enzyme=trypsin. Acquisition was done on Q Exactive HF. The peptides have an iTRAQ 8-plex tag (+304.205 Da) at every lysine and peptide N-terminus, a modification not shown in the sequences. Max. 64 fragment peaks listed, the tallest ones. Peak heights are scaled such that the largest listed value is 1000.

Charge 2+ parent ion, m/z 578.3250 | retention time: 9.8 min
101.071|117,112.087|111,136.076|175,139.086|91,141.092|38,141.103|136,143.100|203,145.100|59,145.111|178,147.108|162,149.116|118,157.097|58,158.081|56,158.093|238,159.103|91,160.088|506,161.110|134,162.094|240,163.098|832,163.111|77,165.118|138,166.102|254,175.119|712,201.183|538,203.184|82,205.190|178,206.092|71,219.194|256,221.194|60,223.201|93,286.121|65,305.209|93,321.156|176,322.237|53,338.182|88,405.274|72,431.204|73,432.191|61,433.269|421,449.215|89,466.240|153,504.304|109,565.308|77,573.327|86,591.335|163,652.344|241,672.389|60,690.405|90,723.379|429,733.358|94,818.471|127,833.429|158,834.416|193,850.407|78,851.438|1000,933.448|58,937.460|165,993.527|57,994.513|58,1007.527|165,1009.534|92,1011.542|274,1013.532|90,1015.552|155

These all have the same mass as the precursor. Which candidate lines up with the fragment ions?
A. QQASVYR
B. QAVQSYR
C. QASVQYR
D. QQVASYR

Choose C, QASVQYR. Compare the matched b and y ions: 5 for A, 7 for B, 11 for C and 5 for D.

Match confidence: 0.99
Fragment annotation:
101.071	imm(Q)
112.087	imm(R-NH3)
136.076	imm(Y)
158.093	y(1)-NH3+
175.119	y(1)+
321.156	y(2)-NH3+
338.182	y(2)+
405.274	a(1)+
433.269	b(1)+
449.215	y(3)-NH3+
466.240	y(3)+
504.304	b(2)+
565.308	y(4)+
573.327	b(3)-H2O+
591.335	b(3)+
652.344	y(5)+
672.389	b(4)-H2O+
690.405	b(4)+
723.379	y(6)+
818.471	b(5)+